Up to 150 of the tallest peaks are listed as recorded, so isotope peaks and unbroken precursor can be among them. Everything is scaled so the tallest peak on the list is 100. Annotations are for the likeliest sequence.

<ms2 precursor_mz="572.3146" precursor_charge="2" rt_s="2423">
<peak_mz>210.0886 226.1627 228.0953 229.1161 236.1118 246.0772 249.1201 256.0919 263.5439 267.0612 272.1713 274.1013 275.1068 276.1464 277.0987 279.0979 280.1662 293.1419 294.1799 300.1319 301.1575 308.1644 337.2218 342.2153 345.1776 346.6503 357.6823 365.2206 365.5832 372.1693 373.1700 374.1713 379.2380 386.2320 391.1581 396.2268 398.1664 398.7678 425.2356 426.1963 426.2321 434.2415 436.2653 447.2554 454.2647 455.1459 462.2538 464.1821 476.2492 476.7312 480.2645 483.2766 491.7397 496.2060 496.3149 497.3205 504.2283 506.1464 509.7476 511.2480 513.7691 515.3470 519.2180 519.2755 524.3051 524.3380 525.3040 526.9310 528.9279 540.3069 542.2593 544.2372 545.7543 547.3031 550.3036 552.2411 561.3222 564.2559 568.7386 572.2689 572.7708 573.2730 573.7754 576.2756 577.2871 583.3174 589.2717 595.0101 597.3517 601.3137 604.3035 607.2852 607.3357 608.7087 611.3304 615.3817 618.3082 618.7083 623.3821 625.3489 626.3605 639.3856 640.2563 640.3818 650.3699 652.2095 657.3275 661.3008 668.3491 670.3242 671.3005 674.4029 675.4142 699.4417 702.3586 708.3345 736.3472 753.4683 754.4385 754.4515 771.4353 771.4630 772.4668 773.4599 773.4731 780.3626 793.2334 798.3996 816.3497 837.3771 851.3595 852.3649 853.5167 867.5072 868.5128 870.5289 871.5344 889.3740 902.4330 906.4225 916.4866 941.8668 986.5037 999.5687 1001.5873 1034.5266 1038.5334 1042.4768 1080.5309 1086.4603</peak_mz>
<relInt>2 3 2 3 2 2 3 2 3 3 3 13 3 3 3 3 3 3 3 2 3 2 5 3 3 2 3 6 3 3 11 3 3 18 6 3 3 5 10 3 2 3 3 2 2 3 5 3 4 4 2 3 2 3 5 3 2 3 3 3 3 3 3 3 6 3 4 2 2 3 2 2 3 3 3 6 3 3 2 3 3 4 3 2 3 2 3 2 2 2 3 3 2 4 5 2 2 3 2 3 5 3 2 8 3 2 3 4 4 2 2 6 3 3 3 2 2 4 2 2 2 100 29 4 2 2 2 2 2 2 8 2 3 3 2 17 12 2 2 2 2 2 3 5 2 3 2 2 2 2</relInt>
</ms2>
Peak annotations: 462.2538: y4, 561.3222: y5, 674.4029: y6, 771.4630: y7, 386.2320: y7²⁺, 870.5289: y8, 999.5687: y9, 274.1013: b2, 373.1700: b3, 754.4385: y7-NH3, 256.0919: b2-H2O, 345.1776: a3, 425.2356: int. PLVD, 524.3051: int. PLVDV, 625.3489: int. PLVDVT, 275.1068: b2 iso1, 374.1713: b3 iso1, 525.3040: int. PLVDV iso1, 772.4668: y7 iso1, 773.4731: y7 iso2, 871.5344: y8 iso1
Putative IDs:
  (+57.02)-SEVPLVDVTK (confidence 0.80)
Measured neutral mass: 1142.615 Da

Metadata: Taxonomy: Homo sapiens. The sample: strain: FreeStyle 293-F; material: cells; treatment: vehicle (DMSO); time: 10 min. The protease used was trypsin.